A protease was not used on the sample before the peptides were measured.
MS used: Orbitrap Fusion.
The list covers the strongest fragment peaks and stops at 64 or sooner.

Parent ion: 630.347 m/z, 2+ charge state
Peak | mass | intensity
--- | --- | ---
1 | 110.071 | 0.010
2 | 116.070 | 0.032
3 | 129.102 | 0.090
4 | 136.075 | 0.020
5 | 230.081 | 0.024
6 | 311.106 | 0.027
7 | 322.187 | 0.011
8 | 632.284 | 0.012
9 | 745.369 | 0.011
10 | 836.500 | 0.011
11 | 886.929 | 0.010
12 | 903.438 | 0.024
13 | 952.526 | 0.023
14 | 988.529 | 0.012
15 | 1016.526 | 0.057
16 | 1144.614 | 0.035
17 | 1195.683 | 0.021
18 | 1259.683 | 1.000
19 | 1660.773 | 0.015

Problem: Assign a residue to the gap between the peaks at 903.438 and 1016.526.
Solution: The two peaks differ by 113.088; this matches leucine or isoleucine (L/I), residue mass 113.084.

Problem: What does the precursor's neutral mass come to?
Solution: Neutral mass = 2 × (m/z − 1.00728) = 1258.679 Da.

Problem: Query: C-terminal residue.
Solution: It is proline (P).

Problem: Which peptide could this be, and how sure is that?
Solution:
1. YM[+15.9949]IAHITGLKP 0.99

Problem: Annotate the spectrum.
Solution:
| m/z | ion |
|---|---|
| 110.071 | immonium H |
| 116.070 | y1 |
| 136.075 | immonium Y |
| 311.106 | b2 |
| 632.284 | b5 |
| 745.369 | b6 |
| 836.500 | y8 |
| 903.438 | b8 |
| 952.526 | b9-CH4SO |
| 988.529 | a9 |
| 1016.526 | b9 |
| 1144.614 | b10 |
| 1259.683 | prec |

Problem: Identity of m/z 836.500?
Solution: m/z 836.500 is labelled y8, which refers to the last 8 residues (AHITGLKP), charge 1+.

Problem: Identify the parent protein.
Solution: Thymidylate synthase (TYMS, P04818), residues 235 to 245.

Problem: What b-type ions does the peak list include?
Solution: b2, b5, b6, b8, b9 and b10.

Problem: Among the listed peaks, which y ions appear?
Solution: y1 and y8.